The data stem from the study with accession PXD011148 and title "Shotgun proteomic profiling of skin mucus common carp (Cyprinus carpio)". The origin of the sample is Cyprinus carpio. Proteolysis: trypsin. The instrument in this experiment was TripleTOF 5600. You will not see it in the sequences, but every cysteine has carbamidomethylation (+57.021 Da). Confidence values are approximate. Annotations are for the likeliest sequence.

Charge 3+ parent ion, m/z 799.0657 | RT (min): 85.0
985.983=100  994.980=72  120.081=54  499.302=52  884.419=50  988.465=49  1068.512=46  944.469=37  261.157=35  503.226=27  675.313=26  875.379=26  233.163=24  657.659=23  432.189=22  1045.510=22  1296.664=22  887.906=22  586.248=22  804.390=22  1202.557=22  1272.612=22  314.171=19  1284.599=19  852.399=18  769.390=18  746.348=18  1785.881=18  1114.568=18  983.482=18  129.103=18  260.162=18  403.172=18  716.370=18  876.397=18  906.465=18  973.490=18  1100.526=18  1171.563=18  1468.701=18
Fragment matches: b_19-H2O^2 (985.983), b_19^2 (994.980), immonium F (120.081), b_10 (988.465), b_20^2 (1068.512), b_18^2 (944.469), int. FL (261.157), b_5 (503.226), b_7 (675.313), b_9 (875.379), int. FL-CO (233.163), b_4 (432.189), b_17^2 (887.906), b_12 (1202.557), int. AEL (314.171), b_16^2 (852.399), b_8 (746.348), y_3 (260.162), y_19-H2O^2 (973.490)
Candidate: GKMDATAAELVDERDTALTFLGA
Match probability: 99%
PTMs: none
Chemical formula: C102H167N27O37S
Monoisotopic mass: 2394.1737 Da
Cleavages seen: 12 of 22
Neutral mass: 2394.175 Da
Stretches of unproven order: G1-D4, T6-A7, V11-D12, E13-T16, L21-A23